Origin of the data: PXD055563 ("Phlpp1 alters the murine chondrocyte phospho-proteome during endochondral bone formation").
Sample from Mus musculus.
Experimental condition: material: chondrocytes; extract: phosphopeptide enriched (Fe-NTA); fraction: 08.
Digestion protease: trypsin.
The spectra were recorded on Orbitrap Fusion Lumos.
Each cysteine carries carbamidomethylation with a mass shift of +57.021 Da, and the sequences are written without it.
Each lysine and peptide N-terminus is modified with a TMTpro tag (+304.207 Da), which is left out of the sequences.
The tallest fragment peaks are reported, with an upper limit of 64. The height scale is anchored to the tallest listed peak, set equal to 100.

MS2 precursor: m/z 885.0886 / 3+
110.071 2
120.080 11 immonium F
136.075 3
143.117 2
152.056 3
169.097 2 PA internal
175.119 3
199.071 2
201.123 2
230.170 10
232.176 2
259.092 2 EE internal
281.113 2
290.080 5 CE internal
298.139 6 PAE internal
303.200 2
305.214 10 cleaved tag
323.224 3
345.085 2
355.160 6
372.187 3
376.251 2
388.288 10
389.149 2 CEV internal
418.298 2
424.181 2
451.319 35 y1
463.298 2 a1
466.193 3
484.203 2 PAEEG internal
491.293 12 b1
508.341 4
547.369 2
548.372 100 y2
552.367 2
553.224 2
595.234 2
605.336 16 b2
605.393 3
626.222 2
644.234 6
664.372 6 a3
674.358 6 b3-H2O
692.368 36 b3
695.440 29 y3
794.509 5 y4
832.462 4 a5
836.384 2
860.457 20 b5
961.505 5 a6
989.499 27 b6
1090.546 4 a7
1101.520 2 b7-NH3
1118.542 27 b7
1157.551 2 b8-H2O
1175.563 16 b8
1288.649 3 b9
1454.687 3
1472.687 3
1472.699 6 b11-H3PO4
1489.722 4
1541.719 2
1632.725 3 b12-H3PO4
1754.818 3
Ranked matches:
- WNSPAEEGLS[+79.9663]DCEVFPK: 99%
Precursor error: +0.4 ppm; Share of listed intensity explained: 80%; Cleavages seen: 12 of 16; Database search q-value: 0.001; Protein match: Heat shock 70 kDa protein 4 (Hspa4, Q61316); Measured neutral mass: 2652.244 Da; Residues whose order the peaks leave open: P4-A5, S10-E13